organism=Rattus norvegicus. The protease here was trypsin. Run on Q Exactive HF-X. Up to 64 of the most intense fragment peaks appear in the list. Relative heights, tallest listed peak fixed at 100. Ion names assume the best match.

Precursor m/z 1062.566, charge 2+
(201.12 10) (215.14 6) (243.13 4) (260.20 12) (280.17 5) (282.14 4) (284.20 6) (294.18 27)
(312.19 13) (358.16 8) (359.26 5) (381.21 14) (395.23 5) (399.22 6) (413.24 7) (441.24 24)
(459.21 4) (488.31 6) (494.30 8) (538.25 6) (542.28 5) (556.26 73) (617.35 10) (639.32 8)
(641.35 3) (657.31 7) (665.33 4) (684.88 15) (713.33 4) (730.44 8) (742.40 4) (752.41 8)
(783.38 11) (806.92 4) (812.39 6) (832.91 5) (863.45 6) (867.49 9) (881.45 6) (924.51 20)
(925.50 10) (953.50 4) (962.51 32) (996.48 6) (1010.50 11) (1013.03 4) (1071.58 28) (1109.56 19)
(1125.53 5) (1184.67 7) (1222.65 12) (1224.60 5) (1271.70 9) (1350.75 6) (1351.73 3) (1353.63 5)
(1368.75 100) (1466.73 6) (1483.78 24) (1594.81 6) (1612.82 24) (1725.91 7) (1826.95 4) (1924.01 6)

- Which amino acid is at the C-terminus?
  K, that is, lysine.

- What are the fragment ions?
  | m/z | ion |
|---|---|
| 260.20 | y2 +LK |
| 359.26 | y3 +V |
| 488.31 | y4 +E |
| 617.35 | y5 +E |
| 730.44 | y6 +I |
| 867.49 | y7 +H |
| 924.51 | y8 +G |
| 1071.58 | y9 +F |
| 1184.67 | y10 +I |
| 1271.70 | y11 +S |
| 1368.75 | y12 +P |
| 684.88 | y12^2 |
| 1483.78 | y13 +D |
| 742.40 | y13^2 |
| 1612.82 | y14 +E |
| 806.92 | y14^2 |
| 1725.91 | y15 +I |
| 863.45 | y15^2 |
| 1826.95 | y16 +T |
| 1924.01 | y17 +P |
| 962.51 | y17^2 |
| 1013.03 | y18^2 +T |
| 201.12 | b2 +VT |
| 399.22 | b4 +PT |
| 641.35 | b6 +IE |
| 1350.75 | y12-18 |
| 1351.73 | y12-17 |
| 1466.73 | y13-17 |
| 1594.81 | y14-18 |
| 953.50 | y17-18^2 |
| 280.17 | b3-18 |
| 381.21 | b4-18 |
| 494.30 | b5-18 |
| 215.14 | internal TI |
| 294.18 | internal PTI-18 |
| 312.19 | internal PTI |
| 358.16 | internal IED |
| 413.24 | internal TPTI |
| 459.21 | internal TIED |
| 556.26 | internal PTIED |
| 639.32 | internal PSIFGH |

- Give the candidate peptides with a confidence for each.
  VTPTIEDPSIFGHIEEVLK (prob. 0.99)

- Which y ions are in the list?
  y2, y3, y4, y5, y6, y7, y8, y9, y10, y11, y12, y13, y14, y15, y16, y17 and y18.